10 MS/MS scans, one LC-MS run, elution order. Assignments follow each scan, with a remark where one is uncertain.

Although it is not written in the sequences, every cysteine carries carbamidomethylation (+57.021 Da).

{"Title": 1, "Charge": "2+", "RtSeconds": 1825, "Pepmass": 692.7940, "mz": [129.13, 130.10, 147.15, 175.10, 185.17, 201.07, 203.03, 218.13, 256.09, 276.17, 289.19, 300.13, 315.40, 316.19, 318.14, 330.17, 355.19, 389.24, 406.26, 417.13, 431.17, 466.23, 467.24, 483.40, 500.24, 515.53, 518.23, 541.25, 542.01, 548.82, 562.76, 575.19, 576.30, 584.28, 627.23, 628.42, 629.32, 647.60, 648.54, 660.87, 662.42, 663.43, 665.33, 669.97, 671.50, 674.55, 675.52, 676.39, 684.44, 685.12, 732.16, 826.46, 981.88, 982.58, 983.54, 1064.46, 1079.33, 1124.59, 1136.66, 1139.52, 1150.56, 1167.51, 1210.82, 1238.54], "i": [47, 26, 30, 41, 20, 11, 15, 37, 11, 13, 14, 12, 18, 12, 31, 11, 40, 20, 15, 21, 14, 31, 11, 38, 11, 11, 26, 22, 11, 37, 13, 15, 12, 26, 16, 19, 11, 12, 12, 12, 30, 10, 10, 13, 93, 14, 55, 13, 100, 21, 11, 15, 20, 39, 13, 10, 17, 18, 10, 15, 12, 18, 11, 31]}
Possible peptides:
- (carb)-MEDRDYENAAK	65%
- none of these	35%
Peak annotations: 147.15 is y1; 218.13 is y2; 289.19 is y3; 541.25 is y9²⁺; 175.10 is b1; 575.19 is b4; 982.58 is b7; 548.82 is b8²⁺; 1167.51 is b9; 584.28 is b9²⁺; 1238.54 is b10; 129.13 is y1-H2O; 1064.46 is y9-NH3; 1079.33 is b8-NH3; 276.17 is a2; 1139.52 is a9; 983.54 is b7 iso1

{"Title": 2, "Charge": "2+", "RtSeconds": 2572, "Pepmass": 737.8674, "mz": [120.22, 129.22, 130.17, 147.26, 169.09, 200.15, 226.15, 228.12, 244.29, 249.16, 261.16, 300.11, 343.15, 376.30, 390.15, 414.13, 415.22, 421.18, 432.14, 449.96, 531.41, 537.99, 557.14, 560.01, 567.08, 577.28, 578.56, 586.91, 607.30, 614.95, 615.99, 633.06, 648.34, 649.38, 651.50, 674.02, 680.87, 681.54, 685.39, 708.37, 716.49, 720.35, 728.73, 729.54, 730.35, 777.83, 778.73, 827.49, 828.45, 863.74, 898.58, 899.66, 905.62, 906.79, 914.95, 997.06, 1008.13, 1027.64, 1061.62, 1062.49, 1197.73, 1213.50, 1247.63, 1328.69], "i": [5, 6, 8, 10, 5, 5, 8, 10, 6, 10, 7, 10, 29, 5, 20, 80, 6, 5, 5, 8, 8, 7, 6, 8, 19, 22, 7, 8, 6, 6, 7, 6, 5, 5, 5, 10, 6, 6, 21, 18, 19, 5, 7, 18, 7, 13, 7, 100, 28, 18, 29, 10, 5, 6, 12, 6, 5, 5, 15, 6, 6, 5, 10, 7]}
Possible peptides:
- (carb)-AIDAYAPPKDSQR	90%
Monoisotopic mass: 1473.7212 Da; Precursor error: -0.6 ppm; Matched intensity: 53%; Order taken from the database: P7-D10, S11-R13
Peak annotations: 390.15 is y3; 827.49 is y7; 898.58 is y8; 449.96 is y8²⁺; 1061.62 is y9; 531.41 is y9²⁺; 567.08 is y10²⁺; 1247.63 is y11; 680.87 is y12²⁺; 228.12 is b2; 343.15 is b3; 414.13 is b4; 577.28 is b5; 648.34 is b6; 200.15 is a2; 415.22 is b4 iso1; 828.45 is y7 iso1; 899.66 is y8 iso1; 1062.49 is y9 iso1

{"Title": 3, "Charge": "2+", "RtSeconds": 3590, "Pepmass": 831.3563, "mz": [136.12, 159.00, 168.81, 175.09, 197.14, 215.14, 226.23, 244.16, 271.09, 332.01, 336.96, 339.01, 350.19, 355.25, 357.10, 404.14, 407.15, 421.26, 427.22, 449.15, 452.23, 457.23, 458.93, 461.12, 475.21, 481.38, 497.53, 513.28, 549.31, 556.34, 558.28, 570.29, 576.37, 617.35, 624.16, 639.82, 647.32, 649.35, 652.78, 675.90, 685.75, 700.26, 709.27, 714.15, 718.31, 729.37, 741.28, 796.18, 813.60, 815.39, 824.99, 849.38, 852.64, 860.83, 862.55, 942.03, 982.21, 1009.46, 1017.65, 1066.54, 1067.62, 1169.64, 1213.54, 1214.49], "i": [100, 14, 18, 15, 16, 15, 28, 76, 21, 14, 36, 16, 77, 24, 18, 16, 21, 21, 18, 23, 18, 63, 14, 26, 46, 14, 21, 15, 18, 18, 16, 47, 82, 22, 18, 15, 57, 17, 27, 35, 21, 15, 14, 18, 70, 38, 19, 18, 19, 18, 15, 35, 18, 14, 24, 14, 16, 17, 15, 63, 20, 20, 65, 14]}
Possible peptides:
- ADYVFGCMAAN(deam)GQTR	98%
Monoisotopic mass: 1660.6974 Da; Precursor error: +0.4 ppm; Matched intensity: 41%; Order taken from the database: A1-Y3, Q13-T14
Peak annotations: 175.09 is y1; 404.14 is y3; 461.12 is y4; 576.37 is y5; 647.32 is y6; 718.31 is y7; 849.38 is y8; 1009.46 is y9; 1066.54 is y10; 1213.54 is y11; 350.19 is b3; 449.15 is b4; 558.28 is y5-H2O; 159.00 is a2; 421.26 is a4; 136.12 is imm Y; 1067.62 is y10 iso1; 1214.49 is y11 iso1

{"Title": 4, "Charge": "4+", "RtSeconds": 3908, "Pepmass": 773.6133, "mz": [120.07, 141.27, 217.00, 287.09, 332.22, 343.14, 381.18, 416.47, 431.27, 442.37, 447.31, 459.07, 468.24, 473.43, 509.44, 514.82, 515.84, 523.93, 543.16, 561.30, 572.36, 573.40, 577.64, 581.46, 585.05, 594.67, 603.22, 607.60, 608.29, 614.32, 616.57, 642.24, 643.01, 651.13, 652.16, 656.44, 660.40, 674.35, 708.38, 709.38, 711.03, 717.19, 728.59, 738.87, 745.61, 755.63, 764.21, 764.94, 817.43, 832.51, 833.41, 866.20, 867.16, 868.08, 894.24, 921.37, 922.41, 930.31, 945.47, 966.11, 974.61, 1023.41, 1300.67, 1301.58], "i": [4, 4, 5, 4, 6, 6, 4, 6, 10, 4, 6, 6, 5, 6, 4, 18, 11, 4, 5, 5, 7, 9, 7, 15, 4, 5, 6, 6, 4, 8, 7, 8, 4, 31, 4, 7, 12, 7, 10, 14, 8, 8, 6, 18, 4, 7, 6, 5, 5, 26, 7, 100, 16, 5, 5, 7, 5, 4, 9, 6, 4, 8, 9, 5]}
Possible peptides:
- RVMADGSDLTDAQPAFDPQTHEPMVSFK as its M+1 isotope	85%
- none of these	15%
Monoisotopic mass: 3089.4223 Da; Matched intensity: 50%; Order taken from the database: R1-D5, G6-S7, A12-Q13, F16-D17, P18-T20, H21-E22, P23-V25, S26-K28
Peak annotations: 381.18 is y3; 708.38 is y6; 974.61 is y8; 1300.67 is y11; 651.13 is y11²⁺; 817.43 is y14²⁺; 866.20 is y15²⁺; 1023.41 is y18²⁺; 573.40 is b5; 717.19 is b7; 832.51 is b8; 945.47 is b9; 473.43 is b9²⁺; 523.93 is b10²⁺; 581.46 is b11²⁺; 764.94 is b15²⁺; 514.82 is b10-H2O²⁺; 120.07 is imm F; 833.41 is b8 iso1; 1301.58 is y11 iso1

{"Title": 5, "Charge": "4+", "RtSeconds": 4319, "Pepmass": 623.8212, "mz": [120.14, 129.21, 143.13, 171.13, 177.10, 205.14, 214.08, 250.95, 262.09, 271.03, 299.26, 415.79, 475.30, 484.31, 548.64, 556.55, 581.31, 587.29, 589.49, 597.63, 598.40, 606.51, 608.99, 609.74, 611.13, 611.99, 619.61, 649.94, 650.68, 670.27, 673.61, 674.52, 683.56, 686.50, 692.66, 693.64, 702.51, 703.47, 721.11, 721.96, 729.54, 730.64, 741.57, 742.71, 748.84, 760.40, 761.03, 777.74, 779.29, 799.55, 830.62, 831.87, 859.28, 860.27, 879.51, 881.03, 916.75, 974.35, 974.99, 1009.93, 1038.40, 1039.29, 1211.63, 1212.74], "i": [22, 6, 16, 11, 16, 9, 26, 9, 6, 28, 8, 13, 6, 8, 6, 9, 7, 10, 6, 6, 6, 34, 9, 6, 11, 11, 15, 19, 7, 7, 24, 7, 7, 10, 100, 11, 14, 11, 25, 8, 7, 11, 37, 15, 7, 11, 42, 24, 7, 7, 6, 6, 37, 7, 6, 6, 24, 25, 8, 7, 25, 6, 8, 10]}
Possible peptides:
- (carb)-GLGFGADDYLTKPFHKDELVAR	70%
- none of these	30%
Peak annotations: 587.29 is y5; 702.51 is y6; 830.62 is y7; 415.79 is y7²⁺; 484.31 is y8²⁺; 1211.63 is y10; 606.51 is y10²⁺; 670.27 is y11²⁺; 721.11 is y12²⁺; 777.74 is y13²⁺; 859.28 is y14²⁺; 916.75 is y15²⁺; 974.35 is y16²⁺; 649.94 is y16³⁺; 1038.40 is y18²⁺; 692.66 is y18³⁺; 741.57 is y19³⁺; 760.40 is y20³⁺; 214.08 is b2; 271.03 is b3; 475.30 is b5; 831.87 is b15²⁺; 619.61 is p-H2O⁴⁺; 120.14 is imm F

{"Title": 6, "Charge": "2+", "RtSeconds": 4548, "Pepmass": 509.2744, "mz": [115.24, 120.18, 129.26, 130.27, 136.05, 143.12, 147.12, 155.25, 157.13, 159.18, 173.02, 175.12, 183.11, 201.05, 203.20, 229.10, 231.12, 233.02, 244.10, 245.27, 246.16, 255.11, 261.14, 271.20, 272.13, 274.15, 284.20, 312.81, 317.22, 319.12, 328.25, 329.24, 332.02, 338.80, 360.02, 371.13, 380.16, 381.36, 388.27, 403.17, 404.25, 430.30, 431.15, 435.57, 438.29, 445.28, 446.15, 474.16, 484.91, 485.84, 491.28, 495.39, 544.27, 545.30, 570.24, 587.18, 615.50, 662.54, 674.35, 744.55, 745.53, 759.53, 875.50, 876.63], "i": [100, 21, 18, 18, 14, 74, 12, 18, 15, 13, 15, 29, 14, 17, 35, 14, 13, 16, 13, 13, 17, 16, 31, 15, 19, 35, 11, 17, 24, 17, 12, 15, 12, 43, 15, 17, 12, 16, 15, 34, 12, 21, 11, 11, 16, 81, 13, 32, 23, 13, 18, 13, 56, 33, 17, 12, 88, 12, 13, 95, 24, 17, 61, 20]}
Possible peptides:
- (carb)-VMEAVGAGIK	90%
Monoisotopic mass: 1016.5325 Da; Precursor error: +1.7 ppm; Matched intensity: 51%; Order taken from the database: G8-I9
Peak annotations: 147.12 is y1; 317.22 is y3; 388.27 is y4; 445.28 is y5; 544.27 is y6; 615.50 is y7; 744.55 is y8; 875.50 is y9; 438.29 is y9²⁺; 143.12 is b1; 274.15 is b2; 403.17 is b3; 474.16 is b4; 115.24 is a1; 246.16 is a2; 404.25 is b3 iso1; 446.15 is y5 iso1; 745.53 is y8 iso1; 876.63 is y9 iso1

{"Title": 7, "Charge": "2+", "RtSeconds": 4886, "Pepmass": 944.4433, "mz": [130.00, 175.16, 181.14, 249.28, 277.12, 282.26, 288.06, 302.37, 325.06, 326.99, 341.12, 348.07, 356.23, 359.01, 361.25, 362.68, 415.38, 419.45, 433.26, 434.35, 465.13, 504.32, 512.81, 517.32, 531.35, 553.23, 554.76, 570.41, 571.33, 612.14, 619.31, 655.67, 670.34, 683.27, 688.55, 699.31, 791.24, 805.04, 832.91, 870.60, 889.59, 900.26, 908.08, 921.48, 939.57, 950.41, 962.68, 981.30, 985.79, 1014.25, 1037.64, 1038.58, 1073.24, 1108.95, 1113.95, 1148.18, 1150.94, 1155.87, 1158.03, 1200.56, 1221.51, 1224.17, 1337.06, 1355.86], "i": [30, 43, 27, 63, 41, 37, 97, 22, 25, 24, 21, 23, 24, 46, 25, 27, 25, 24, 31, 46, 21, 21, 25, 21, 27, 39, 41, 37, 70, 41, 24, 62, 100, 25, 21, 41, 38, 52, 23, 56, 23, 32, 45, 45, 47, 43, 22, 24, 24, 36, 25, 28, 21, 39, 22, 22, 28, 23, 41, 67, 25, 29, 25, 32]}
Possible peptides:
- (carb)-LMAETVYSSDSQSSLAR	35%
- none of these	65%
Peak annotations: 175.16 is y1; 950.41 is y9; 1037.64 is y10; 1200.56 is y11; 288.06 is b2; 571.33 is b5-H2O; 670.34 is b6-H2O; 341.12 is b3-H2O or y3-H2O; 359.01 is b3 or y3

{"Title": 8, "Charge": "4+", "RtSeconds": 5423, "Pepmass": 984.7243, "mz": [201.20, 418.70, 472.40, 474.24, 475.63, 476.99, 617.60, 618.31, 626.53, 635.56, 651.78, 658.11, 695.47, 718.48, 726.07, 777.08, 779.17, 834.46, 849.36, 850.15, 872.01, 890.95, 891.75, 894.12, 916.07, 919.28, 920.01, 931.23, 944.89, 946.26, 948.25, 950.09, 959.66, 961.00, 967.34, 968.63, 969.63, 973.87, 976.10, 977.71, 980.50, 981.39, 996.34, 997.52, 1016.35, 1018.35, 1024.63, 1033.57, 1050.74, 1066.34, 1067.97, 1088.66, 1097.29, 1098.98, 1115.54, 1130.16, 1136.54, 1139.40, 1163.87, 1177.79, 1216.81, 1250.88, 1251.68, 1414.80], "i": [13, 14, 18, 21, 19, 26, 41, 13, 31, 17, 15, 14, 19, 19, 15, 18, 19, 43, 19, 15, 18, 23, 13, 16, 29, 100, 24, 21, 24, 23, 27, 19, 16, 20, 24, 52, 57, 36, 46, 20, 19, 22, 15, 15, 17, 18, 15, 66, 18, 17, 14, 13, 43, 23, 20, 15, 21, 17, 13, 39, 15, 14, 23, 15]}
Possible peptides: unassigned

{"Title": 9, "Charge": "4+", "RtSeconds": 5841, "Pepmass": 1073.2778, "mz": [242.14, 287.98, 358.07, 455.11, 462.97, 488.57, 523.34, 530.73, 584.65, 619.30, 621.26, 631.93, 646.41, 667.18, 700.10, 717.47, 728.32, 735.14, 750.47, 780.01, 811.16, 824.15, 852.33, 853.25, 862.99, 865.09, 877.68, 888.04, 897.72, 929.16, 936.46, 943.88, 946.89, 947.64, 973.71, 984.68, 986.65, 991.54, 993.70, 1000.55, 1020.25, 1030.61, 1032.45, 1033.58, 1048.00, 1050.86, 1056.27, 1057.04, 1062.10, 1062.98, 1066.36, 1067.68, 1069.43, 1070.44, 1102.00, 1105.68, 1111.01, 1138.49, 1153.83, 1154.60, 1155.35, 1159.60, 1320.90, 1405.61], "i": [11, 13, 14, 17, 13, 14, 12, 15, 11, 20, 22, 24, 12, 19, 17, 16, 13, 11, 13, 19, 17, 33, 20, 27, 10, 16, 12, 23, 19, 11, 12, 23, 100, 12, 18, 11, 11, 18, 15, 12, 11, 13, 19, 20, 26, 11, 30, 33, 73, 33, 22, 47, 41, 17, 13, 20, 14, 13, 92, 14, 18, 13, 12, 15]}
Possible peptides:
- EAGHEILLQLPMEPFDYPDSDPGPQTLLASARPGENLDR as its M+1 isotope	65%
- none of these	35%
Peak annotations: 646.41 is y5; 946.89 is y18²⁺; 1048.00 is y20²⁺; 1153.83 is y22²⁺; 824.15 is y23³⁺; 986.65 is y27³⁺; 750.47 is b7; 991.54 is b9; 667.18 is b12²⁺; 780.01 is b14²⁺; 619.30 is b6-H2O

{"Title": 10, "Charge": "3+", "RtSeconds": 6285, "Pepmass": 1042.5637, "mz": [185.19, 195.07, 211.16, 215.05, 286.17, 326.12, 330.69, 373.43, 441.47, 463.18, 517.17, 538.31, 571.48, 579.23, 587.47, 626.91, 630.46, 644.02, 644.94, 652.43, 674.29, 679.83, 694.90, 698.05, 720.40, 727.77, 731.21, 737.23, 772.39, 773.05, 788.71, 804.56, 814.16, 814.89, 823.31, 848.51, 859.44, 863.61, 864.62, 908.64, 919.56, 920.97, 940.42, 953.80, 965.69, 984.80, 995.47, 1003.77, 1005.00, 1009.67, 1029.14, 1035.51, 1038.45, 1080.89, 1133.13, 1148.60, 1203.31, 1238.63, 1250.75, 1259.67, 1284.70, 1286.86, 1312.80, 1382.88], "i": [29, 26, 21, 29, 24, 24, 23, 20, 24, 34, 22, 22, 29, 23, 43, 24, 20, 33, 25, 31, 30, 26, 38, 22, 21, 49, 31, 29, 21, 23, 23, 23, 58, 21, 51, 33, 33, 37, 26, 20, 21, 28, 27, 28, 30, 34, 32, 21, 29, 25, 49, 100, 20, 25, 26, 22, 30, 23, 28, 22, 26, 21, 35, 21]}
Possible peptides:
- KIIQHEVPEVLADATVFSLDMGTLLAGTR as its M+1 isotope	90%
Monoisotopic mass: 3123.6638 Da; Matched intensity: 25%; Order taken from the database: K1-V7, P8-V10, A12-D13, V16-L19, L25-R29
Peak annotations: 517.17 is y5; 630.46 is y6; 731.21 is y7; 788.71 is y8; 919.56 is y9; 848.51 is b7; 587.47 is b10²⁺; 1286.86 is b11; 644.02 is b11²⁺; 737.23 is b13²⁺; 772.39 is b14²⁺; 823.31 is b15²⁺; 698.05 is b19³⁺; 814.16 is b15-H2O²⁺; 863.61 is b16-H2O²⁺

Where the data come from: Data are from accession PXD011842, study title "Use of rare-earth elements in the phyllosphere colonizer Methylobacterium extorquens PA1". Taxon: Methylorubrum extorquens PA1. Conditions of this sample: strain: PA1; material: bacterial cells. Enzymatic digestion was performed using trypsin. Precursors were fragmented using HCD; instrument: Orbitrap Fusion. MS2 resolution: low (0.5 m/z tolerance).